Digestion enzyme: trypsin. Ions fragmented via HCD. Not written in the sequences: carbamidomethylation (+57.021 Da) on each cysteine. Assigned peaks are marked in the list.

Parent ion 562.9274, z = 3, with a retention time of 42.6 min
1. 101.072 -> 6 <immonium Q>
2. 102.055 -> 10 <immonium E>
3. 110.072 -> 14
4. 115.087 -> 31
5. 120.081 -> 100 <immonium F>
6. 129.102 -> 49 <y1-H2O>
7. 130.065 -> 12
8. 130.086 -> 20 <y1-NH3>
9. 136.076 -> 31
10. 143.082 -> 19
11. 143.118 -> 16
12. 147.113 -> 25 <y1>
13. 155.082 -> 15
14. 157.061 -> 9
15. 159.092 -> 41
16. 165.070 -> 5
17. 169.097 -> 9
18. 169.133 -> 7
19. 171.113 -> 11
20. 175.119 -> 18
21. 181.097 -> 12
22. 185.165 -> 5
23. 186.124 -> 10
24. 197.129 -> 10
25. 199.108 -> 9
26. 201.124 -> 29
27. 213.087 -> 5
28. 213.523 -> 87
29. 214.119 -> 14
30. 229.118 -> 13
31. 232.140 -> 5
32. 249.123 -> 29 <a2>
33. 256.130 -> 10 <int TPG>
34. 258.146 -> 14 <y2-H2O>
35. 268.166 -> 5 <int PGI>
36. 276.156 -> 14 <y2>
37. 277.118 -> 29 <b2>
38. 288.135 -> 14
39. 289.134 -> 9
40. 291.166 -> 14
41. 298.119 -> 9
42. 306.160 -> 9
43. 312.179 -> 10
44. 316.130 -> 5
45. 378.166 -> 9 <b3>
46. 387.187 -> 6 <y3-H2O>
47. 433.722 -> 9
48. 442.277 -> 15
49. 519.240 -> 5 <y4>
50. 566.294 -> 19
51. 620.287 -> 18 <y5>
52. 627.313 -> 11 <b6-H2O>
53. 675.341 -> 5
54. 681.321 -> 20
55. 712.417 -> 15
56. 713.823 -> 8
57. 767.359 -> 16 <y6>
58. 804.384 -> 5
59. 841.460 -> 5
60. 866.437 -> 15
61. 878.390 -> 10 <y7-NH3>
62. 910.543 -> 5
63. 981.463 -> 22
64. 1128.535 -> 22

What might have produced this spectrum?
FETPGIM[+15.9949]QFTNEEK
Confidence: very high

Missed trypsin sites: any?
There are none.

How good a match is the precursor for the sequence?
The calculated m/z is 562.9275, so the error is -0.2 ppm.

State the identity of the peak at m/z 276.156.
m/z 276.156 is assigned as y2, that is, the last 2 residues (EK), charge 1+.